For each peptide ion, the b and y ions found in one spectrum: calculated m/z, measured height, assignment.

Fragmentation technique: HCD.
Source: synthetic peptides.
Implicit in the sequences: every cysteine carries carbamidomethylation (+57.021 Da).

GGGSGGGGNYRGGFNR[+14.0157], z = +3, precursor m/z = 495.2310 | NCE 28
  115.050 800 (b2)
  172.072 800 (b3)
  189.135 500 (y1)
  259.104 400 (b4)
  442.230 300 (y7++)
  499.252 200 (y8++)
  527.763 600 (y9++)
  556.273 2300 (y10++)
  564.289 300 (y5)
  584.784 5000 (y11++)
  613.295 10000 (y12++)
  656.811 2800 (y13++)
  685.321 2200 (y14++)

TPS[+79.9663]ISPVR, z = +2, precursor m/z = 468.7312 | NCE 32
  175.119 3401 (y1)
  199.108 5298 (b2)
  229.640 200 (y4++)
  274.187 200 (y2)
  286.182 200 (y5++)
  366.106 400 (b3)
  371.240 3601 (y3)
  418.207 10000 (y7++)
  458.272 8101 (y4)
  571.356 5298 (y5)

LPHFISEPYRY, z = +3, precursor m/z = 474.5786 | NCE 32
  182.081 200 (y1)
  211.144 100 (b2)
  299.653 3899 (y4++)
  338.182 1000 (y2)
  348.203 900 (b3)
  495.271 1801 (b4)
  501.246 2600 (y3)
  598.298 10000 (y4)
  606.296 300 (y9++)
  608.355 600 (b5)
  654.822 200 (y10++)
  695.388 400 (b6)
  727.341 500 (y5)
  814.373 800 (y6)
  824.430 200 (b7)
  927.457 200 (y7)
  1074.526 400 (y8)

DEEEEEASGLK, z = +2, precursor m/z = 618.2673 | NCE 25
  147.113 1600 (y1)
  245.077 10000 (b2)
  260.197 600 (y2)
  317.218 2200 (y3)
  367.190 200 (y7++)
  374.119 3799 (b3)
  404.250 3401 (y4)
  475.287 3501 (y5)
  496.233 1100 (y9++)
  503.162 1801 (b4)
  560.754 100 (y10++)
  604.330 4099 (y6)
  632.205 800 (b5)
  733.373 6401 (y7)
  761.247 500 (b6)
  832.284 500 (b7)
  862.415 7700 (y8)
  919.316 300 (b8)
  991.458 8999 (y9)
  1089.422 300 (b10)

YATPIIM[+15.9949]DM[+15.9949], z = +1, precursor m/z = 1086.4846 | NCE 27
  166.053 200 (y1)
  235.108 300 (b2)
  281.080 1600 (y2)
  336.155 500 (b3)
  428.116 4099 (y3)
  433.208 200 (b4)
  541.200 4600 (y4)
  546.292 1801 (b5)
  654.284 200 (y5)
  659.376 1801 (b6)
  751.336 10000 (y6)
  806.412 900 (b7)
  852.384 2300 (y7)
  921.439 400 (b8)

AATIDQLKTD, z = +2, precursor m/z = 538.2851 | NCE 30
  134.045 800 (y1)
  143.081 3799 (b2)
  235.092 4600 (y2)
  244.129 5000 (b3)
  363.187 4600 (y3)
  416.724 500 (y7++)
  467.248 1200 (y8++)
  472.240 400 (b5)
  476.271 1700 (y4)
  502.767 200 (y9++)
  600.299 500 (b6)
  713.383 700 (b7)
  719.357 10000 (y6)
  832.441 2700 (y7)
  933.489 2600 (y8)

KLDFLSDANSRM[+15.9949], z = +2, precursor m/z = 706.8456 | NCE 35
  166.053 1351 (y1)
  242.186 3513 (b2)
  357.213 5943 (b3)
  409.186 811 (y3)
  504.282 1891 (b4)
  523.229 1081 (y4)
  594.266 5673 (y5)
  617.366 1891 (b5)
  624.323 1081 (b11++)
  704.398 270 (b6)
  709.293 2432 (y6)
  796.325 10000 (y7)
  819.425 1081 (b7)
  890.462 270 (b8)
  909.409 5132 (y8)
  1056.478 3513 (y9)
  1091.537 811 (b10)
  1171.505 4324 (y10)
  1284.589 1891 (y11)

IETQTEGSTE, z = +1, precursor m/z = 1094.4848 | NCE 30
  148.060 1000 (y1)
  243.134 10000 (b2)
  249.108 3401 (y2)
  344.182 7002 (b3)
  393.162 1500 (y4)
  472.240 3799 (b4)
  522.204 3000 (y5)
  573.288 5298 (b5)
  623.252 7002 (y6)
  702.330 2000 (b6)
  852.358 1500 (y8)

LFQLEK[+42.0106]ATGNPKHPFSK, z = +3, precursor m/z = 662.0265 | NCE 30
  147.113 2400 (y1)
  234.145 1700 (y2)
  261.160 4500 (b2)
  381.213 700 (y3)
  389.218 4399 (b3)
  420.740 300 (y7++)
  478.266 7202 (y4)
  506.272 700 (y9++)
  556.796 1801 (y10++)
  592.315 2800 (y11++)
  615.325 2000 (y5)
  677.367 4700 (y12++)
  741.889 6401 (y13++)
  798.431 10000 (y14++)
  840.473 2400 (y7)
  862.460 6201 (y15++)
  935.994 2200 (y16++)
  1011.537 1600 (y9)
  1112.585 1801 (y10)
  1183.622 1600 (y11)